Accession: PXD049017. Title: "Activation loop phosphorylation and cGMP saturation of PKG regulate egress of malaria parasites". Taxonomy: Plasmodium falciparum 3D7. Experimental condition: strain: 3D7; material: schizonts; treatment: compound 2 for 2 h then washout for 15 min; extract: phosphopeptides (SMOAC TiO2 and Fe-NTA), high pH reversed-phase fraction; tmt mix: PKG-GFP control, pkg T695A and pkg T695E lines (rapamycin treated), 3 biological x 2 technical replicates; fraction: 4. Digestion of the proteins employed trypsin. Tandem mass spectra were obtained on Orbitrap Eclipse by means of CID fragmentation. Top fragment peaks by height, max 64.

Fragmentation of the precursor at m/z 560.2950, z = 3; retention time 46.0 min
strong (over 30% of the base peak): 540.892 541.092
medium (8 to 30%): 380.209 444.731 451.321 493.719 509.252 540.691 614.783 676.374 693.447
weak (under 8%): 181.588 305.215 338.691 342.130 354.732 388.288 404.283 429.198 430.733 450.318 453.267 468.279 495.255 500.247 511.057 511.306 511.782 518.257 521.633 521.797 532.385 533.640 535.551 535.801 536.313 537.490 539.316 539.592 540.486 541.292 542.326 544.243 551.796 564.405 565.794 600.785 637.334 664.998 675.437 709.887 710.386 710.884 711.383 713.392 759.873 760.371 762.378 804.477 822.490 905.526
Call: (tmtpro)-YAHT(ph)EEIK(tmtpro) (0.99)
Modified residues: a TMTpro tag on the N-terminus, phosphorylation on T4 and a TMTpro tag on K8; Calculated monoisotopic mass: 1677.8624 Da; Mass error: +0.4 ppm; Explained intensity: 36%; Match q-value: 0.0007; Protein match: GTPase-activating protein, putative (PF3D7_0904000, Q8I3A9); Observed mass: 1677.863 Da; Order not shown by the fragments: none
Peak identities:
451.321 y1
509.252 b6-H3PO4(2+)
444.731 b5-H3PO4(2+)
614.783 b7(2+)
693.447 y3
676.374 b3
493.719 b5(2+)
380.209 b4-H3PO4(2+)
564.405 y2
429.198 b4(2+)
565.794 b7-H3PO4(2+)
539.316 b2
338.691 b3(2+)
453.267 y5-H3PO4(2+)
822.490 y4
905.526 y5-H3PO4
468.279 b1
675.437 y3-H2O
521.797 y6-H3PO4(2+)
804.477 y4-H2O
305.215 tag ion